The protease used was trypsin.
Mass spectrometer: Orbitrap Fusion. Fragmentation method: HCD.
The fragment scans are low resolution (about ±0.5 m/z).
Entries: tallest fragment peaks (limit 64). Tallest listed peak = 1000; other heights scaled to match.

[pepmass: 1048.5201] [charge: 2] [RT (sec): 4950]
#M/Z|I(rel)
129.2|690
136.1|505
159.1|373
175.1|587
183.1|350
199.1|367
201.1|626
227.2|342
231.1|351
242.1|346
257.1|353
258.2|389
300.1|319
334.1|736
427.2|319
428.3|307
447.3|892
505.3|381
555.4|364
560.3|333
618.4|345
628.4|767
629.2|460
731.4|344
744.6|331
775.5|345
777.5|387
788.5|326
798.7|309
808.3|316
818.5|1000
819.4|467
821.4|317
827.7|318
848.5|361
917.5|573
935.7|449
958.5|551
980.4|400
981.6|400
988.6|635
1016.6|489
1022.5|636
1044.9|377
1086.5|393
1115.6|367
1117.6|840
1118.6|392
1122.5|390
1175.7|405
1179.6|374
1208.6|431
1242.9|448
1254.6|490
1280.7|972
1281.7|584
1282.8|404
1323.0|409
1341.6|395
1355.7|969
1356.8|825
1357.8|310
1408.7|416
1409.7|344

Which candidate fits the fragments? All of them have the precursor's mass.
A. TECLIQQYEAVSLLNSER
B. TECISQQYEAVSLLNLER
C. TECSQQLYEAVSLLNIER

The peptide is TECLIQQYEAVSLLNSER (A).

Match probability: 99%
Peak annotations:
136.1  imm. Y
175.1  y1
231.1  b2
334.1  b3
447.3  b4
505.3  y4
560.3  b5
618.4  y5
731.4  y6
818.5  y7
819.4  y7+i
917.5  y8
988.6  y9
1117.6  y10
1118.6  y10+i
1179.6  b10
1280.7  y11
1281.7  y11+i
1408.7  y12
1409.7  y12+i